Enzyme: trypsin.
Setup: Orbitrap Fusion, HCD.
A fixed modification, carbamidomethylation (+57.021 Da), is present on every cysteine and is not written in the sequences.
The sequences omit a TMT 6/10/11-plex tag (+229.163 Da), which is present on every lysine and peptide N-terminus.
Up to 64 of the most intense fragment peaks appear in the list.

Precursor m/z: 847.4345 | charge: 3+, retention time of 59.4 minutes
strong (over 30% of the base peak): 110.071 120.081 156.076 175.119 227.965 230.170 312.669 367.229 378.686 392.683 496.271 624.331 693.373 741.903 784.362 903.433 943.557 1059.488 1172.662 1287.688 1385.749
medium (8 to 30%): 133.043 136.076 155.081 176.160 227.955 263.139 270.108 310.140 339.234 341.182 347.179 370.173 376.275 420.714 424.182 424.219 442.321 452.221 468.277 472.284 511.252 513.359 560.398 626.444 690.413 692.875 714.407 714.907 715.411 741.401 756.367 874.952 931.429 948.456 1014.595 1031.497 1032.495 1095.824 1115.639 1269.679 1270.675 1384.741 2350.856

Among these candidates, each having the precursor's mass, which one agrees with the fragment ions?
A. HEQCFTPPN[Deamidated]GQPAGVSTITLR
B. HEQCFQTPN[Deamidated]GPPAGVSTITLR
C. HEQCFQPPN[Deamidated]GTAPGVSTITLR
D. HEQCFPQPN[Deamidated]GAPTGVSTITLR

Choice C, HEQCFQPPN[Deamidated]GTAPGVSTITLR. Count of matched b and y ions: 11 for A, 12 for B, 19 for C and 14 for D.

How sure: 99%
Annotation:
ion	m/z
immonium H	110.071
immonium F	120.081
immonium C(cam)	133.043
internal-PG	155.081
y1	175.119
whole tag	230.170
internal-PN[Deamidated]G	270.108
internal-PPN[Deamidated]	310.140
b3^2	312.669
a1	339.234
internal-PGVS	341.182
b1	367.229
b4^2	392.683
a2	468.277
y9^2	472.284
b2	496.271
b3	624.331
y6	690.413
y14^2	692.875
y14^2 isotope	693.373
y15^2	741.401
y15^2 isotope	741.903
a4	756.367
b4	784.362
a5	903.433
b5	931.429
y9	943.557
y10	1014.595
a6	1031.497
b6	1059.488
y11	1115.639
y12	1172.662
y13-18	1269.679
y13-18 isotope	1270.675
y13	1287.688
y14	1384.741